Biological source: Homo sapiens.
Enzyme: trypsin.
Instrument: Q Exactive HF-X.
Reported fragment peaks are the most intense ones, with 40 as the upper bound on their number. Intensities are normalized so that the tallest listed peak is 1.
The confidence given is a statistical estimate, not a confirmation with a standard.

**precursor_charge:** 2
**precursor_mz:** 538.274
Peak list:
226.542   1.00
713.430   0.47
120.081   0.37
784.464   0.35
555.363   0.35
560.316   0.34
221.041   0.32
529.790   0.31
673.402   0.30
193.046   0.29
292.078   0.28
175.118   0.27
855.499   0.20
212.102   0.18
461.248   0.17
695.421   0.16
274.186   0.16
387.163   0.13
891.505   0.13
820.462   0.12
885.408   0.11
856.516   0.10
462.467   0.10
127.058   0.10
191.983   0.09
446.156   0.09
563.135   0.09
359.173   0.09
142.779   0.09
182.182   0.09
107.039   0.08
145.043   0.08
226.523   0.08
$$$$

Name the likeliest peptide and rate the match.
AC(mmts)AAGTPAVIR (99%)

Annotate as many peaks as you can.
y1 at 175.118, y5 at 555.363, y7 at 713.430, y8 at 784.464, y9 at 855.499, b2 at 221.041, b3 at 292.078, y7-H2O at 695.421, a2 at 193.046